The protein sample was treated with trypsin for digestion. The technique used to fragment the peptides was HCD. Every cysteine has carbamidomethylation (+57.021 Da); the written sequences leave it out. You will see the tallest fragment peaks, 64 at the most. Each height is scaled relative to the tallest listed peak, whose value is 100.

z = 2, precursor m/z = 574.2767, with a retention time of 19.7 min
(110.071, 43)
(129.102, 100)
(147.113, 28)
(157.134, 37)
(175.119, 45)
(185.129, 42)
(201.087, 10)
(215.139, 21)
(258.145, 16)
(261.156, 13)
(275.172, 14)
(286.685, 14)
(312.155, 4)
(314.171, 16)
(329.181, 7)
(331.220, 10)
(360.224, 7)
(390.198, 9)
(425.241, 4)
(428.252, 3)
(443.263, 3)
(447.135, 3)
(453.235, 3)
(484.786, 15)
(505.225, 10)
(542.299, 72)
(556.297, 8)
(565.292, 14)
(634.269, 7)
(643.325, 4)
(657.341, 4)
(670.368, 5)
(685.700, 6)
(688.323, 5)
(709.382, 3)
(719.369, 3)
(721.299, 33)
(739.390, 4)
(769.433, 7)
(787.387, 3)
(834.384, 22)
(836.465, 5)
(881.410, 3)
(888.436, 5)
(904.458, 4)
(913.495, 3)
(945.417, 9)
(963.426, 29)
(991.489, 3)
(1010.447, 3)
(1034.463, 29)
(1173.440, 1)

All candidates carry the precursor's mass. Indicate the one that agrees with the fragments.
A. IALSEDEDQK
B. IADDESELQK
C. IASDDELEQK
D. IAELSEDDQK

D = IAELSEDDQK.

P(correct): 0.99
Peaks accounted for: 129.102 [y1-H2O]; 147.113 [y1]; 157.134 [a2]; 185.129 [b2]; 258.145 [y2-NH3]; 275.172 [y2]; 314.171 [b3]; 390.198 [y3]; 447.135 [internal SEDD]; 505.225 [y4]; 634.269 [y5]; 643.325 [b6]; 721.299 [y6]; 834.384 [y7]; 945.417 [y8-H2O]; 963.426 [y8]; 1034.463 [y9]